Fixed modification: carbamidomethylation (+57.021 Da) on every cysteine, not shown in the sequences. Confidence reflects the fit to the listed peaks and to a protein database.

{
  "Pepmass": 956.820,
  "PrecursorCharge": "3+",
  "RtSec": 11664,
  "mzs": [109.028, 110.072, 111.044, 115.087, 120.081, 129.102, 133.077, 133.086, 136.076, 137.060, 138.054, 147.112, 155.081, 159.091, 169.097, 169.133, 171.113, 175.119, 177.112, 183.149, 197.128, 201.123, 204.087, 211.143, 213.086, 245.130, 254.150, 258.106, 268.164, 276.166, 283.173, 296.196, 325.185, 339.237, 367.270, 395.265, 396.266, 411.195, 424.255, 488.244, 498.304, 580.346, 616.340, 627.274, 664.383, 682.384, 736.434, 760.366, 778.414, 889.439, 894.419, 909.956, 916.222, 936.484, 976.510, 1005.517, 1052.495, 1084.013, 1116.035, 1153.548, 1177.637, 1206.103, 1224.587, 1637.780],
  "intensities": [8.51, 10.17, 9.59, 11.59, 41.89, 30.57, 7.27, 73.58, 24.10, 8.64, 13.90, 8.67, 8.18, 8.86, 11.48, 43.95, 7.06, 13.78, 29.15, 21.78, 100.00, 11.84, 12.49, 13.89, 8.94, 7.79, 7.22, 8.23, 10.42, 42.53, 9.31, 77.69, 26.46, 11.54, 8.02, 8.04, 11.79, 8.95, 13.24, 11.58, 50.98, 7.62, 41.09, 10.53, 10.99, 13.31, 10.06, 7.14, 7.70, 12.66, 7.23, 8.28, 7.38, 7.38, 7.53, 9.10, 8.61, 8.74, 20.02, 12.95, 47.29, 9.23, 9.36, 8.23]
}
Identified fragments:
  175.119 y1 +R
  276.166 y2 +T
  488.244 y4 +PD
  616.340 y5 +K
  889.439 y8 +GTD
  1052.495 y9 +Y
  1153.548 y10 +T
  1224.587 y11 +A
  197.128 b2 +PV
  296.196 b3 +V
  395.265 b4 +V
  736.434 b7 +PFP
  169.133 a2
  367.270 a4
  120.081 Imm-F
  136.076 Imm-Y
Suggested sequence: PVVVPFPTM[Oxidation]TFAEVLATYGTDKPDTR (confidence 90%)
Matched intensity: 41%
Cleavages seen: 12 of 25

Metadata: Source species: Homo sapiens. Recorded for this sample: material: breast tumour tissue (FFPE) spiked with super-SILAC mix. The spectra were recorded with HCD fragmentation.